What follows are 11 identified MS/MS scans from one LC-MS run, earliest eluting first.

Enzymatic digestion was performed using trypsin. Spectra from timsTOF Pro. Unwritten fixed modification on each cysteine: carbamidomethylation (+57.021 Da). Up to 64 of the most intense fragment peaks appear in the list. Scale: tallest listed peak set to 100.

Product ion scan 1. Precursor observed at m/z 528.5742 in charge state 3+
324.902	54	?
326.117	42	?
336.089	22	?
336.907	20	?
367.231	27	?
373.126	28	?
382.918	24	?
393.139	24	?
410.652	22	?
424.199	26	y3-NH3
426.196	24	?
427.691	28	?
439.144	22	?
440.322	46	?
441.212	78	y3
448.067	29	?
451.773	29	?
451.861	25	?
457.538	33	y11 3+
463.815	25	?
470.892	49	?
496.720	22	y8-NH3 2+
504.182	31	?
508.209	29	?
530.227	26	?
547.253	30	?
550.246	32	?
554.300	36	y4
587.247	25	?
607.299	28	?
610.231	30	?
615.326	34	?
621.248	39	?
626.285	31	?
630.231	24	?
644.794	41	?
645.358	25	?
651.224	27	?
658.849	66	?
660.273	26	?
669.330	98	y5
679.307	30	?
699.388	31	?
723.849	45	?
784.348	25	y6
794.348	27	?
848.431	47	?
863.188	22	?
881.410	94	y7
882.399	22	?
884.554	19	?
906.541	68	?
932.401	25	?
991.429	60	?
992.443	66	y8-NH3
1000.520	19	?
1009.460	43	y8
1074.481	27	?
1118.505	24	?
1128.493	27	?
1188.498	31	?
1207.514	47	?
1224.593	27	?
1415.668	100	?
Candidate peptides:
1) NVM[Oxidation]DVQPDDIHER - 0.99
Elemental formula: C64H102N20O25S | Error: -2.4 ppm | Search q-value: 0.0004

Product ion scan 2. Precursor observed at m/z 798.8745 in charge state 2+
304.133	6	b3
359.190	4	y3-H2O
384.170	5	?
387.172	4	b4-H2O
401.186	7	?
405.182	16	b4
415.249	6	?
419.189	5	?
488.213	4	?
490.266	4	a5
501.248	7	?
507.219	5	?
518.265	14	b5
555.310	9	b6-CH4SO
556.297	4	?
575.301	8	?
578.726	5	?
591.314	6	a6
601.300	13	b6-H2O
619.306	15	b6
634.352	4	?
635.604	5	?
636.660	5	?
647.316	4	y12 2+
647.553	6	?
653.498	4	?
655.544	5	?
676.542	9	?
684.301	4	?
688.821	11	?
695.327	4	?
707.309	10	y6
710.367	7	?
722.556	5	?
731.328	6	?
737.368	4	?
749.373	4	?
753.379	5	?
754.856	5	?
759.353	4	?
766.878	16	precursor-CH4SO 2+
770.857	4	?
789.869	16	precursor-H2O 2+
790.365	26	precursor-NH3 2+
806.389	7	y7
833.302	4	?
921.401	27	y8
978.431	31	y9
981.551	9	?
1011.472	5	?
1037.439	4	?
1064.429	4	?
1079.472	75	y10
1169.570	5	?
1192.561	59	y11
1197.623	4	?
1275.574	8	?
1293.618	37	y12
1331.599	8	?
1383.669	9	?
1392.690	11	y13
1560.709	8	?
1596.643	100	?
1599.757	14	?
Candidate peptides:
1) GM[Oxidation]VTLTGDVNSETEK - 0.99
Elemental formula: C64H109N17O28S | Error: -0.3 ppm | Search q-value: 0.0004

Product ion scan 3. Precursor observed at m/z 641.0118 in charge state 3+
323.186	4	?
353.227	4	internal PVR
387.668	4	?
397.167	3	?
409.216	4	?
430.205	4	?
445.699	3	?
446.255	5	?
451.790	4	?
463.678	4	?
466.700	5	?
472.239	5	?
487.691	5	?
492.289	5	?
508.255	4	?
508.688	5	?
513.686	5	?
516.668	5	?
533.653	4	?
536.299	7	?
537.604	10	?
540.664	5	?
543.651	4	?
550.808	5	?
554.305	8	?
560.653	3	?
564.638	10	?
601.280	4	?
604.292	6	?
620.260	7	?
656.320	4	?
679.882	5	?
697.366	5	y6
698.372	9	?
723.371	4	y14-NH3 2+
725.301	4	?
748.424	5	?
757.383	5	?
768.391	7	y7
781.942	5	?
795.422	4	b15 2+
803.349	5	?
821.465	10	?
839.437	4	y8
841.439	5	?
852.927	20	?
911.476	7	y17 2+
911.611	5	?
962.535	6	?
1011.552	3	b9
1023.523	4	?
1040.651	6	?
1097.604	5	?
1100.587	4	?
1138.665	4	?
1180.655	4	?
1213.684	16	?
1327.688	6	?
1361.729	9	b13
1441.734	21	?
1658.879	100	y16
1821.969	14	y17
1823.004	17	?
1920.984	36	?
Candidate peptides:
1) VYPVRPEVAAAAHIDNAK - 0.90
Elemental formula: C86H137N25O25 | Error: -4.3 ppm | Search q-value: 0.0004

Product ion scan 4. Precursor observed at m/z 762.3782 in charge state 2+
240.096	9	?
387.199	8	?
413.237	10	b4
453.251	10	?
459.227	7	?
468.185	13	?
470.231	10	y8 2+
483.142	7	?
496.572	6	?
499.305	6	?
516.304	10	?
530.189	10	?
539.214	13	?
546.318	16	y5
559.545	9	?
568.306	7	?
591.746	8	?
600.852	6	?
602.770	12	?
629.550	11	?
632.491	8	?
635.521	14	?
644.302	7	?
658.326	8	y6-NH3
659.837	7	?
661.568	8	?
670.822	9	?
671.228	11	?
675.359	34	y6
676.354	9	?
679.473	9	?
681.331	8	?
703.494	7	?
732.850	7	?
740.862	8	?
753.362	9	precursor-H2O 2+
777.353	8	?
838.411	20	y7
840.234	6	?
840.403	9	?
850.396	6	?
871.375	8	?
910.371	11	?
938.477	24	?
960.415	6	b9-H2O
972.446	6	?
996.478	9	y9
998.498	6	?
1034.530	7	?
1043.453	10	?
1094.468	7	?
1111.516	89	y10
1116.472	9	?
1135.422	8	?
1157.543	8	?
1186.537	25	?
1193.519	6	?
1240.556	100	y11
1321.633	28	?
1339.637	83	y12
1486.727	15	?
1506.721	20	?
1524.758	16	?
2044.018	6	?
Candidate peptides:
1) AIVEDGTYETINAK - 0.90
Elemental formula: C66H106N16O25 | Error: -6.3 ppm | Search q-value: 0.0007

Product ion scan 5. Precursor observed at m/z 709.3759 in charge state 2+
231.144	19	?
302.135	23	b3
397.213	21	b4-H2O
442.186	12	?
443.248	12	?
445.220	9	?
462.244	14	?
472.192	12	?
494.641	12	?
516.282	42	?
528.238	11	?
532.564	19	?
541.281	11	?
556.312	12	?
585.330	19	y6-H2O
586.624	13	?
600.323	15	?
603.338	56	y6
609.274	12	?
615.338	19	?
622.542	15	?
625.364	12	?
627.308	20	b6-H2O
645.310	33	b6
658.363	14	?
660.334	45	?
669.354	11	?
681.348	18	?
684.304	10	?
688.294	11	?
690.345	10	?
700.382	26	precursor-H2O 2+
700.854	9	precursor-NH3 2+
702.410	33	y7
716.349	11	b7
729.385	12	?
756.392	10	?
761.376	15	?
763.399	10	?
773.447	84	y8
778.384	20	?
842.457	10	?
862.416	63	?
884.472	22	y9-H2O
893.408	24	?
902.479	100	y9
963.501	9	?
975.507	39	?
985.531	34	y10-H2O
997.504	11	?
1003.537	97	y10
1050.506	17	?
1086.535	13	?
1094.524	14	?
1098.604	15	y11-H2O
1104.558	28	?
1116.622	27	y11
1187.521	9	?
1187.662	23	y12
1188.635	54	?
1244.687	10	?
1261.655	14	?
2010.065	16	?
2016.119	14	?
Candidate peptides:
1) TEALTEAVSGLAQK - 0.99
Elemental formula: C60H104N16O23 | Error: -6.2 ppm | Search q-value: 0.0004

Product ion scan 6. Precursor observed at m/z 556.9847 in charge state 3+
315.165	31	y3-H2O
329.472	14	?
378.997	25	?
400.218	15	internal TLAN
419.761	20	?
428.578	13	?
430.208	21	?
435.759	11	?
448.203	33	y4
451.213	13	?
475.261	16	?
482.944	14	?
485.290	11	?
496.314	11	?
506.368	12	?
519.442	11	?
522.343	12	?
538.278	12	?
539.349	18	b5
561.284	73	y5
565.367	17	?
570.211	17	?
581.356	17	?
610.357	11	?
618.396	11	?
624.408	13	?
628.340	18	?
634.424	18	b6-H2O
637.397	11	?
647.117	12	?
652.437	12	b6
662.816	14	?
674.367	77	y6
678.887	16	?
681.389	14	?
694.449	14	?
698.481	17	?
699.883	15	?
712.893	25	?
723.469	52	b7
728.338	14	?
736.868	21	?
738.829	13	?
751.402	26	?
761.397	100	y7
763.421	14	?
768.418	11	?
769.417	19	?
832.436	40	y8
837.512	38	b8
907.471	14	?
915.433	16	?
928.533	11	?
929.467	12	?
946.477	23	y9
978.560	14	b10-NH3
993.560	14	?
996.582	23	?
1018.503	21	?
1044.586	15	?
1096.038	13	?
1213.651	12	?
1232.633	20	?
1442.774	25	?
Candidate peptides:
1) VKPLTLANASLIDEGK - 0.99
Elemental formula: C74H129N19O24 | Error: -8.1 ppm | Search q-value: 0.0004

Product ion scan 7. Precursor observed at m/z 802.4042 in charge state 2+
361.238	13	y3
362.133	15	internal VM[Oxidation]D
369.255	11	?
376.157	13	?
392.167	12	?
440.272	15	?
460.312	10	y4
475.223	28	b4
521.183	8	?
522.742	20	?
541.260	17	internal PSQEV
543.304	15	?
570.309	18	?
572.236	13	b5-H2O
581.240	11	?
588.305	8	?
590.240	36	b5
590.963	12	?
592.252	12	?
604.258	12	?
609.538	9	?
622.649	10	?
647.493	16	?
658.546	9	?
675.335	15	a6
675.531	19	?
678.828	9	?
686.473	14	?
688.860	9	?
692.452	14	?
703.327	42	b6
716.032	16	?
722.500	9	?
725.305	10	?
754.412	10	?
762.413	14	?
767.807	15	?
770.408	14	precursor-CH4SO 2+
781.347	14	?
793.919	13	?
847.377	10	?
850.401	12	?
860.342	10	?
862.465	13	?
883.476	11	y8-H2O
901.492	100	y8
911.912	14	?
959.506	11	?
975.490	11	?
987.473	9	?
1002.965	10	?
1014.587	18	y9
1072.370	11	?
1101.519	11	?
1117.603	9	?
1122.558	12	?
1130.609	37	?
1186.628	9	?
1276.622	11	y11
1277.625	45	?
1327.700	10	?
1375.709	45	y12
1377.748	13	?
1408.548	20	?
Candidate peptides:
1) DIVM[Oxidation]DIPSQEVITK - 0.99
Elemental formula: C69H118N16O25S | Error: -14.7 ppm | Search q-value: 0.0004

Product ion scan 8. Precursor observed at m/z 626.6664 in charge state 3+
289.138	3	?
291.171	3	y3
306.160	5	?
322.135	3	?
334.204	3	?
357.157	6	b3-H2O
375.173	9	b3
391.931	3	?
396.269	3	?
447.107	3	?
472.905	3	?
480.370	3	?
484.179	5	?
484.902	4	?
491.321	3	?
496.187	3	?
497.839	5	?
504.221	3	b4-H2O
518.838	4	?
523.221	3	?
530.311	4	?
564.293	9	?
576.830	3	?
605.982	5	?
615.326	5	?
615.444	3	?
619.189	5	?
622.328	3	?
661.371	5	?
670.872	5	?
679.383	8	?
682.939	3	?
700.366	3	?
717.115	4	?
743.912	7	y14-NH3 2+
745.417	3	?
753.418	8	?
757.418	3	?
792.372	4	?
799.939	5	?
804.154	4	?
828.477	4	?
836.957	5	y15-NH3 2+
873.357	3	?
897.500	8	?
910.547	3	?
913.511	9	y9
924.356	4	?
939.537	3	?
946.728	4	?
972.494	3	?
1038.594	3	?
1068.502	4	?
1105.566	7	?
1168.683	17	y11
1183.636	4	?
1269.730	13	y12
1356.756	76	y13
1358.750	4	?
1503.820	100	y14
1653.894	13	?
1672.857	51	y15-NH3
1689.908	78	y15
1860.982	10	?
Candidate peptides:
1) STWFSTVRPGLNLQGSK - 0.90
Elemental formula: C84H132N24O25 | Error: -1.2 ppm | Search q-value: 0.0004

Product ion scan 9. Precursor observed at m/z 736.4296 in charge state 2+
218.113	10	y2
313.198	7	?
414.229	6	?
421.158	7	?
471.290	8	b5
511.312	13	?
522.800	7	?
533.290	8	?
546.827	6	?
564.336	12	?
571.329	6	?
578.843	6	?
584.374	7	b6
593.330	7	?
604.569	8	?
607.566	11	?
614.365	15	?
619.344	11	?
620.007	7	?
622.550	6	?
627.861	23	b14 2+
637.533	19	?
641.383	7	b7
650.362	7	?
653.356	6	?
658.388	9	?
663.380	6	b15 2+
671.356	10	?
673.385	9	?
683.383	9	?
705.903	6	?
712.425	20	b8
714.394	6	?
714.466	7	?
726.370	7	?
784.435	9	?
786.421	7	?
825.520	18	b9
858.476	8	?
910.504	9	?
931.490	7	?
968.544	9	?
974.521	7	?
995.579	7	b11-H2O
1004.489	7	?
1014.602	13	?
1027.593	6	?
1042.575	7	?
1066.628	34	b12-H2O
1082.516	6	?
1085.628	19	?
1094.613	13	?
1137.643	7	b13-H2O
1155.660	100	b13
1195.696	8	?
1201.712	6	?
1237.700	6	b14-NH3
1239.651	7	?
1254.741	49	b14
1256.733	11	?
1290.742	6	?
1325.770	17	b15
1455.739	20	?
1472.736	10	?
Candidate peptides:
1) KVSGVLGALSTAAVAQ - 0.90
Elemental formula: C64H114N18O21 | Error: +2.8 ppm | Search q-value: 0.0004

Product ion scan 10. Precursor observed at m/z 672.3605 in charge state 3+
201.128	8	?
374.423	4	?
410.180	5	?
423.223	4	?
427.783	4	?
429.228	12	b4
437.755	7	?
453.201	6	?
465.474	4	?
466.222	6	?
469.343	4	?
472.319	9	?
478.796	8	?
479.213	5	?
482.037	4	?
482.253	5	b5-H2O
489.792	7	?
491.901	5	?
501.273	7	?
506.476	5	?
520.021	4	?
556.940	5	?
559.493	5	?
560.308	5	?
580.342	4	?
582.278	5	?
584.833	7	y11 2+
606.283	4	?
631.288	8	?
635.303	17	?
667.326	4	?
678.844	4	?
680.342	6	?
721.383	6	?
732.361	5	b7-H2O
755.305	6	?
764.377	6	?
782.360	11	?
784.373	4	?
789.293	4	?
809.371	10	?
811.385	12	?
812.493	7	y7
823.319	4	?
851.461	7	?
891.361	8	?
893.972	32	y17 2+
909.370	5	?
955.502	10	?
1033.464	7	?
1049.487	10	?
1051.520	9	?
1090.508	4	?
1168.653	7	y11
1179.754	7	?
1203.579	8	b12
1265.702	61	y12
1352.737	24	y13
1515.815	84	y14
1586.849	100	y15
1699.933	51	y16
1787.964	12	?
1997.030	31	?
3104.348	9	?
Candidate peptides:
1) DLSLAYSPGVAEPVREIAK - 0.90
Elemental formula: C90H147N23O29 | Error: -6.9 ppm | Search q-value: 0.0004

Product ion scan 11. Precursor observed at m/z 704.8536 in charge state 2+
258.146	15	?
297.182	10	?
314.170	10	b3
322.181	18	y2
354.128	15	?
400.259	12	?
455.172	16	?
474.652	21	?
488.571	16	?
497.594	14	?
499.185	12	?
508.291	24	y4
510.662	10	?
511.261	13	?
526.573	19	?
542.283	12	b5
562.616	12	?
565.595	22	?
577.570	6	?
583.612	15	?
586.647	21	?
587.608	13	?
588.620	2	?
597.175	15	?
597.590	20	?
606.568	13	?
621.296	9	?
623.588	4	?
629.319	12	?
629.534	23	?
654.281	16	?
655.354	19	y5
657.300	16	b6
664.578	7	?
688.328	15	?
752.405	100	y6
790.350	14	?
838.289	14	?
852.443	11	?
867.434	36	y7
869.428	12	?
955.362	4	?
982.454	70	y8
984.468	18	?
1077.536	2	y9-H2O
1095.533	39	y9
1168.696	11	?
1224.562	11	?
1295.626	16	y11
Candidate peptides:
1) LAELDDPFSVFR - 0.99
Elemental formula: C65H97N15O20 | Error: -7.6 ppm | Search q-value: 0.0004